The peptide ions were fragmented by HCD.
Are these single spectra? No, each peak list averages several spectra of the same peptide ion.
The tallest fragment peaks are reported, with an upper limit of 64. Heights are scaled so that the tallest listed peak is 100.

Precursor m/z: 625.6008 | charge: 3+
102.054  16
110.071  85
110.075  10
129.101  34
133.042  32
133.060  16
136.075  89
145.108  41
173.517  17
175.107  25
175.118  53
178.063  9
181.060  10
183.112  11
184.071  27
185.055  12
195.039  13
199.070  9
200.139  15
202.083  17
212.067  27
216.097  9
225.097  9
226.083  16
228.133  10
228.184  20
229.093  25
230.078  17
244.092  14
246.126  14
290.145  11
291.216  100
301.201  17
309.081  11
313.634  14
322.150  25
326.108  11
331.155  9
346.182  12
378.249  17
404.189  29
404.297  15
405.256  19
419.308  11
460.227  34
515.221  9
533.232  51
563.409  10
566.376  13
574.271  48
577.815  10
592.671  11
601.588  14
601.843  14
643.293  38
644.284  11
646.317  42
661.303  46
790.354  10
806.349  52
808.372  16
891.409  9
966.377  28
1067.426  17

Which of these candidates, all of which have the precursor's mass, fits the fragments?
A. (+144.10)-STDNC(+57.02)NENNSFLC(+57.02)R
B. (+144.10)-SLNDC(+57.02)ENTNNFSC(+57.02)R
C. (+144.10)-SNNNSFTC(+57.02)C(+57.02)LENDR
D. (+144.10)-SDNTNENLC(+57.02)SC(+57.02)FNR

Choose C, (+144.10)-SNNNSFTC(+57.02)C(+57.02)LENDR. b and y ion matches: 1 for A, 1 for B, 13 for C and 1 for D.

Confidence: 99%
Fragment ions: 175.118 = y1 | 290.145 = y2 | 404.189 = y3 | 533.232 = y4 | 646.317 = y5 | 806.349 = y6 | 966.377 = y7 | 1067.426 = y8 | 346.182 = b2 | 460.227 = b3 | 574.271 = b4 | 661.303 = b5 | 808.372 = b6 | 515.221 = y4-H2O | 643.293 = b5-H2O | 790.354 = b6-H2O | 891.409 = b7-H2O | 102.054 = immonium E | 133.042 = immonium C(cam) | 145.108 = tag ion